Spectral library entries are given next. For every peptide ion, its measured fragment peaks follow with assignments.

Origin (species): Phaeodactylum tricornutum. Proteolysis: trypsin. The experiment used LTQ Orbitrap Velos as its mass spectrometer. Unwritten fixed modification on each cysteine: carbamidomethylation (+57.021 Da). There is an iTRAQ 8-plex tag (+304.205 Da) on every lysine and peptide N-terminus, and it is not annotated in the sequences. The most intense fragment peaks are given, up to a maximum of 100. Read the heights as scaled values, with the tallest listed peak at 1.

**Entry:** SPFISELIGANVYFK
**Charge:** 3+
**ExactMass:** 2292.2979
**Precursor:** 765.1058
#mass | int | assignment
101.071 | 0.06 | 
102.055 | 0.13 | imm E
110.072 | 0.05 | 
136.075 | 0.15 | imm Y
139.086 | 0.06 | 
141.100 | 0.06 | 
143.102 | 0.10 | 
145.102 | 0.10 | 
147.108 | 0.07 | 
161.109 | 0.06 | 
163.111 | 0.05 | 
175.119 | 0.10 | 
183.149 | 0.09 | 
186.087 | 0.06 | internal AN
186.125 | 0.08 | 
199.070 | 0.07 | internal SE-H2O
201.184 | 0.23 | 
203.182 | 0.06 | 
205.190 | 0.08 | 
211.146 | 0.06 | 
217.082 | 0.08 | internal SE
219.194 | 0.36 | 
221.194 | 0.14 | 
223.200 | 0.06 | 
226.117 | 0.06 | 
243.106 | 0.07 | internal GAN
245.127 | 0.08 | internal PF
255.087 | 0.05 | 
257.093 | 0.11 | 
259.093 | 0.33 | 
305.209 | 0.22 | whole tag
328.165 | 0.10 | 
330.166 | 0.05 | internal ISE
342.177 | 0.11 | internal GANV
374.231 | 0.06 | 
375.227 | 0.22 | 
392.242 | 0.31 | b1
394.310 | 0.07 | 
409.737 | 0.34 | 
418.294 | 0.34 | 
418.744 | 0.12 | 
430.332 | 0.06 | 
448.323 | 0.07 | 
450.314 | 0.05 | 
451.315 | 0.54 | y1
474.258 | 0.31 | 
483.264 | 0.15 | 
531.375 | 0.10 | 
538.350 | 0.06 | 
539.805 | 0.20 | 
555.826 | 0.06 | 
565.352 | 0.05 | 
588.400 | 0.10 | 
596.348 | 0.14 | 
597.400 | 0.07 | 
598.383 | 0.60 | y2
599.310 | 0.06 | 
624.858 | 0.15 | 
635.356 | 0.05 | 
636.363 | 0.33 | b3
641.897 | 0.14 | 
642.400 | 0.17 | 
646.411 | 0.05 | 
652.398 | 0.08 | 
680.839 | 0.12 | 
701.431 | 0.05 | 
701.929 | 0.06 | 
709.414 | 0.07 | 
715.436 | 0.24 | 
715.937 | 0.35 | 
736.366 | 0.05 | 
749.448 | 0.34 | b4
754.372 | 0.12 | 
754.856 | 0.11 | 
760.436 | 0.06 | 
761.447 | 0.84 | y3
766.937 | 0.13 | 
818.465 | 0.17 | b5-H2O
836.474 | 0.13 | b5
860.521 | 0.12 | y4
879.510 | 0.05 | 
880.429 | 0.06 | 
881.457 | 0.09 | 
947.510 | 0.07 | b6-H2O
964.537 | 0.09 | 
965.521 | 1.00 | b6
974.560 | 0.18 | y5
1045.584 | 0.08 | y6
1050.600 | 0.06 | 
1077.605 | 0.06 | 
1078.604 | 0.80 | b7
1079.590 | 0.07 | 
1085.589 | 0.09 | y7-NH3
1102.620 | 0.32 | y7
1108.556 | 0.08 | 
1109.559 | 0.25 | 
1110.589 | 0.07 | 
1191.696 | 0.14 | b8
1222.652 | 0.26 | 
1308.657 | 0.09 | 
ID confidence: 99%

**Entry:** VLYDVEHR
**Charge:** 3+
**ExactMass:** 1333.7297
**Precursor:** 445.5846
#mass | int | assignment
110.071 | 0.07 | imm H
112.087 | 0.01 | imm R-NH3
136.076 | 0.77 | imm Y
139.087 | 0.03 | 
141.094 | 0.04 | 
143.100 | 0.04 | 
145.108 | 0.04 | 
147.109 | 0.04 | 
149.116 | 0.03 | 
152.608 | 0.02 | 
153.109 | 0.24 | 
156.592 | 0.02 | y2++
157.097 | 0.03 | 
157.134 | 0.02 | 
158.082 | 0.02 | 
158.091 | 0.02 | y1-NH3
159.104 | 0.03 | 
160.088 | 0.03 | 
161.111 | 0.03 | 
162.095 | 0.02 | 
163.111 | 0.02 | 
175.119 | 0.22 | y1
187.108 | 0.04 | internal DV-CO
188.146 | 0.06 | 
201.185 | 0.03 | 
202.643 | 0.01 | 
203.183 | 0.02 | 
205.190 | 0.01 | 
212.110 | 0.02 | y3-H2O++
215.104 | 0.01 | internal DV
219.194 | 0.03 | 
221.194 | 0.01 | 
223.200 | 0.02 | 
249.097 | 0.01 | internal EH-H2O
249.159 | 0.08 | 
251.103 | 0.02 | internal YD-CO
252.145 | 0.02 | 
267.107 | 0.01 | internal EH
270.648 | 0.04 | y4++
277.157 | 0.02 | 
279.097 | 0.06 | internal YD
294.167 | 0.01 | y2-H2O
295.151 | 0.06 | y2-NH3
304.227 | 0.03 | 
305.209 | 0.19 | 
312.178 | 0.32 | y2
328.161 | 0.04 | y5++
341.017 | 0.02 | 
366.173 | 0.01 | 
373.206 | 0.02 | 
376.282 | 0.09 | a1
392.180 | 0.03 | internal LYD
403.274 | 0.07 | 
404.277 | 1.00 | b1
406.185 | 0.03 | 
409.693 | 0.04 | y6++
418.293 | 0.01 | 
423.208 | 0.02 | y3-H2O
424.192 | 0.03 | y3-NH3
441.220 | 0.24 | y3
451.313 | 0.08 | 
466.235 | 0.01 | y7++
489.368 | 0.04 | a2
501.795 | 0.02 | 
516.359 | 0.02 | 
517.361 | 0.41 | b2
523.264 | 0.02 | y4-NH3
540.288 | 0.33 | y4
550.273 | 0.01 | 
593.859 | 0.01 | 
595.285 | 0.01 | 
637.303 | 0.02 | y5-H2O
638.291 | 0.05 | y5-NH3
639.286 | 0.01 | 
652.438 | 0.01 | a3
655.315 | 0.57 | y5
665.300 | 0.01 | 
680.421 | 0.02 | b3
706.406 | 0.01 | 
795.452 | 0.12 | b4
800.364 | 0.02 | y6-H2O
801.357 | 0.03 | y6-NH3
818.379 | 0.41 | y6
828.371 | 0.01 | 
931.461 | 0.08 | y7
1030.536 | 0.02 | 
ID confidence: 99%

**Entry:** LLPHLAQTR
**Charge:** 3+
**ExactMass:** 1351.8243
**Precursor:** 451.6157
#mass | int | assignment
101.071 | 0.02 | imm Q
110.071 | 0.29 | imm H
112.086 | 0.02 | imm R-NH3
139.087 | 0.02 | 
141.094 | 0.04 | 
143.100 | 0.05 | 
145.109 | 0.04 | 
149.116 | 0.03 | 
153.108 | 0.07 | 
158.092 | 0.03 | y1-NH3
159.104 | 0.03 | 
161.110 | 0.05 | 
163.111 | 0.02 | 
165.117 | 0.01 | 
166.061 | 0.08 | 
175.119 | 0.10 | y1
191.129 | 0.01 | 
200.104 | 0.02 | internal AQ
201.184 | 0.04 | 
203.183 | 0.02 | 
207.124 | 0.15 | internal PH-CO
209.649 | 0.01 | 
219.194 | 0.09 | 
221.194 | 0.03 | 
223.155 | 0.03 | internal HL-CO
223.201 | 0.03 | 
230.114 | 0.01 | internal QT
235.119 | 0.26 | internal PH
251.150 | 0.05 | internal HL
259.139 | 0.05 | y2-NH3
266.191 | 0.03 | 
276.167 | 0.03 | y2
301.150 | 0.01 | internal AQT
304.228 | 0.03 | 
305.209 | 0.18 | 
307.202 | 0.02 | 
313.187 | 0.02 | internal LAQ
314.719 | 0.04 | 
348.201 | 0.03 | internal LPH
359.179 | 0.01 | 
359.678 | 0.01 | 
361.253 | 0.01 | 
363.206 | 0.29 | y6++
367.692 | 0.23 | 
369.190 | 0.01 | 
369.250 | 0.12 | 
370.171 | 0.01 | 
383.248 | 0.19 | b4++
387.199 | 0.04 | y3-NH3
390.299 | 0.10 | a1
402.725 | 0.01 | y7-H2O++
404.223 | 0.07 | y3
405.234 | 0.01 | 
411.733 | 0.25 | y7++
417.290 | 0.05 | 
418.293 | 1.00 | b1
424.281 | 0.01 | 
431.230 | 0.01 | 
439.791 | 0.03 | b5++
458.235 | 0.03 | y4-NH3
468.279 | 0.02 | y8++
475.262 | 0.63 | y4
477.810 | 0.01 | 
503.383 | 0.08 | a2
530.376 | 0.04 | 
531.377 | 0.87 | b2
551.294 | 0.01 | 
562.310 | 0.01 | 
571.315 | 0.03 | y5-NH3
588.346 | 0.90 | y5
590.344 | 0.03 | 
628.430 | 0.08 | b3
708.380 | 0.02 | y6-NH3
725.405 | 0.39 | y6
735.389 | 0.02 | 
765.487 | 0.03 | b4
805.440 | 0.02 | y7-NH3
806.426 | 0.01 | 
822.457 | 0.36 | y7
935.542 | 0.02 | y8
1048.629 | 0.03 | 
ID confidence: 99%